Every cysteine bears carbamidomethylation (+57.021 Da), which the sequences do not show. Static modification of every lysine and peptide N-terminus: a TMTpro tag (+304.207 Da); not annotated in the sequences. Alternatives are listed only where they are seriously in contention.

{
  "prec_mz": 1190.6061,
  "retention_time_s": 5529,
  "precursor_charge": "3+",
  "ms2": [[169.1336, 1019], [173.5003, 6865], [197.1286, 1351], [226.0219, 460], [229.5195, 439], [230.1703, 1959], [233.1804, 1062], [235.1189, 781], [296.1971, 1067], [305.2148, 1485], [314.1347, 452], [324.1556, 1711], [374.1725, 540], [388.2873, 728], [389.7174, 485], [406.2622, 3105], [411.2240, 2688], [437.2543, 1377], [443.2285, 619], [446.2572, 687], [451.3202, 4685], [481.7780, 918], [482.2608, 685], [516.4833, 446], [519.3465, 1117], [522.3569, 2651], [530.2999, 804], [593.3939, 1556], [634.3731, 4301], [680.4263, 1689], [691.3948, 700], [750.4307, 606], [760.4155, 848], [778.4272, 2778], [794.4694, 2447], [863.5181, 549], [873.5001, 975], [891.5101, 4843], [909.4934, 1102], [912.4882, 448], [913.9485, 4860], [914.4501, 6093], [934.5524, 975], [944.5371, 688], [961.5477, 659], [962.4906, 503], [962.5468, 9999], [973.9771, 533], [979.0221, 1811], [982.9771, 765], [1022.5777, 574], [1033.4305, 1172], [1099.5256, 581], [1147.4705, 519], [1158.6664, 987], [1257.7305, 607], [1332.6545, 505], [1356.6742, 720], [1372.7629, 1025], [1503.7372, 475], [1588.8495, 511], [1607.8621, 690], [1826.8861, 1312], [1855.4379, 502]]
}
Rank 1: TLDGSLAPVVDFSHPPEFSSCLDNSAAK (confidence 99%)
Formula: C145[13C]14H247N35[15N]4O51S
Theoretical neutral mass: 3568.8005 Da
Mass error: -1.1 ppm
Share of listed intensity explained: 74%
Bond coverage: 20 of 27
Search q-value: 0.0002
Protein: CRACD like (Cracdl, A0A8I6AQQ3)
Protein positions: 229-256
Measured neutral mass: 3568.796 Da
Order not shown by the fragments: P8-V9, F12-H14, P15-E17, S19-C21
Fragment ions:
- b7, 962.5468
- y14^2+ isotope, 914.4501
- y14^2+, 913.9485
- b6, 891.5101
- y1, 451.3202
- b3, 634.3731
- b1, 406.2622
- b5, 778.4272
- internal PVVD, 411.2240
- y2, 522.3569
- y5, 794.4694
- internal PPE, 324.1556
- y4, 680.4263
- y3, 593.3939
- cleaved tag, 305.2148
- internal PV, 197.1286
- y14, 1826.8861
- b2, 519.3465
- y6, 909.4934
- internal PVV, 296.1971
- b11, 1372.7629
- internal PV-28, 169.1336
- b9, 1158.6664
- b6-18, 873.5001
- a7, 934.5524
- b5-18, 760.4155
- internal HP, 235.1189
- y10, 1356.6742
- b4, 691.3948
- b7-18, 944.5371
- b10, 1257.7305
- a5, 750.4307
- y17^2+, 1099.5256
- y7, 1022.5777
- a6, 863.5181
- internal PEF, 374.1725
- b13-18, 1588.8495
- y11, 1503.7372

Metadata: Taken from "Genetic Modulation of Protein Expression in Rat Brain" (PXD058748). Source organism: Rattus norvegicus. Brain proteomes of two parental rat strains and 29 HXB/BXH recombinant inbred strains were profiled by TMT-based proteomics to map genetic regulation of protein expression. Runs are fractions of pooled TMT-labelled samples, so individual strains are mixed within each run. Sample conditions: material: whole brain. Peptides were produced with trypsin as the protease. Setup: Orbitrap Fusion, HCD.